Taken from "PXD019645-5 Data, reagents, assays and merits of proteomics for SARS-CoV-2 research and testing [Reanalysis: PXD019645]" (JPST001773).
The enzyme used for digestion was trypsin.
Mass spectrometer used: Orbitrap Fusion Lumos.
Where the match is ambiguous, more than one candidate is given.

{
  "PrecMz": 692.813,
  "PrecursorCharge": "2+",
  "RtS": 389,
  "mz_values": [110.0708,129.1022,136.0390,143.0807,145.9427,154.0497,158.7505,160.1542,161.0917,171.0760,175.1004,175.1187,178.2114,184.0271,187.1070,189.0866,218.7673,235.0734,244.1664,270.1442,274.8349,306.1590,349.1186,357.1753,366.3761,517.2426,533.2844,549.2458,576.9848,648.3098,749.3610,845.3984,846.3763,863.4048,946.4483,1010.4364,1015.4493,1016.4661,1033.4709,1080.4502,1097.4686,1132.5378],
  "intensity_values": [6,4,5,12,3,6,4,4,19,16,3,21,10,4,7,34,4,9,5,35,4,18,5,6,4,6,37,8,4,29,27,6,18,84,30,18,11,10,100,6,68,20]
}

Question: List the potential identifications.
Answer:
- TSVSM[+15.9949]NTDNLMR (99%)

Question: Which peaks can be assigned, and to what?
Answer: 161.0917 a2; 171.0760 b2-H2O; 175.1187 y1; 187.1070 int SV; 189.0866 b2; 235.0734 int SM[+15.9949]; 270.1442 b3-H2O; 306.1590 y2; 349.1186 int SM[+15.9949]N; 357.1753 b4-H2O; 533.2844 y4; 648.3098 y5; 749.3610 y6; 845.3984 y7-H2O; 846.3763 y7-NH3; 863.4048 y7; 1010.4364 y8; 1033.4709 y9-CH4SO; 1080.4502 y9-NH3; 1097.4686 y9; 1132.5378 y10-CH4SO

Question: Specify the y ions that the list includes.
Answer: y1, y2, y4, y5, y6, y7, y8 and y9.

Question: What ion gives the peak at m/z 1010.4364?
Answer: The peak at m/z 1010.4364 belongs to y8, i.e. the last 8 residues (MNTDNLMR), charge 1+.